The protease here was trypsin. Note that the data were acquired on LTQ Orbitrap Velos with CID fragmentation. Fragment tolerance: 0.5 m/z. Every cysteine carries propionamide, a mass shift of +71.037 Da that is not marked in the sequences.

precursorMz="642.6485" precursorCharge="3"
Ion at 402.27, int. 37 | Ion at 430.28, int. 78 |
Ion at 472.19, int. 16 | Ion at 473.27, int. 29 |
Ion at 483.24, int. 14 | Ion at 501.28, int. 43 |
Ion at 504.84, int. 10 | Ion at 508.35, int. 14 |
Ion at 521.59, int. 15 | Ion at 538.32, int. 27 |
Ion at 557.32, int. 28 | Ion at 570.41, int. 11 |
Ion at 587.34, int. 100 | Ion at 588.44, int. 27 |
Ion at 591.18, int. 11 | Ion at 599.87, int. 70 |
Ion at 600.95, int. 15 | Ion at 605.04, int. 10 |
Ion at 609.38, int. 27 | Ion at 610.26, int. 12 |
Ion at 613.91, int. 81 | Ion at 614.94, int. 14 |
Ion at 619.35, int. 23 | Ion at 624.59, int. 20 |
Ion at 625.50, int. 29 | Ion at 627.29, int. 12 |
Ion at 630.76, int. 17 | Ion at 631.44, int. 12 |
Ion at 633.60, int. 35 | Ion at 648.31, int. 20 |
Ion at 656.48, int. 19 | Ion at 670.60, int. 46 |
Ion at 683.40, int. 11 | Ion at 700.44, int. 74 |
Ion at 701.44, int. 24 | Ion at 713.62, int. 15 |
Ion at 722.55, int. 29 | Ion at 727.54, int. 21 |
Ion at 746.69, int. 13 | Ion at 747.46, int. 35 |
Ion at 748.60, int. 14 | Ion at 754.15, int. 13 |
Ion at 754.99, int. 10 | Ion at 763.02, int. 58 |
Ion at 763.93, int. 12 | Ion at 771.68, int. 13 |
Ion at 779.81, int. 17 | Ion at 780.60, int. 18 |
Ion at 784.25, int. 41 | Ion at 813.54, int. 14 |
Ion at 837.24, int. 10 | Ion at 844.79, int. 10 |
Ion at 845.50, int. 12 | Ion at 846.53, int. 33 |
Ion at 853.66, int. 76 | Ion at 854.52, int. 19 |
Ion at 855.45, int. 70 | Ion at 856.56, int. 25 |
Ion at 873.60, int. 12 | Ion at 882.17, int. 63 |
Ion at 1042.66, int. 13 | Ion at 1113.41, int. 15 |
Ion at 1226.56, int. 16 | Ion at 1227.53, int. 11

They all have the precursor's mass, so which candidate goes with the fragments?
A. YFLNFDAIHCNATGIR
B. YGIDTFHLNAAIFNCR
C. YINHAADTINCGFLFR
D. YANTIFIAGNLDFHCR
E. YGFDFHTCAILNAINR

The peptide is YGFDFHTCAILNAINR (E). Matching b and y ions: 5 for A, 4 for B, 6 for C, 4 for D and 19 for E.

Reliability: confident, 99%
Fragment matches: {"y3": 402.27, "y4": 473.27, "y5": 587.34, "y6": 700.44, "y7": 813.54, "y12^2+": 722.55, "y13^2+": 779.81, "y14^2+": 853.66, "y15^2+": 882.17, "b4": 483.24, "b9": 1113.41, "b9^2+": 557.32, "b10": 1226.56, "b10^2+": 613.91, "b11^2+": 670.60, "b12^2+": 727.54, "b13^2+": 763.02, "y6-NH3": 683.40, "y5 isotope": 588.44, "y6 isotope": 701.44, "b10 isotope": 1227.53}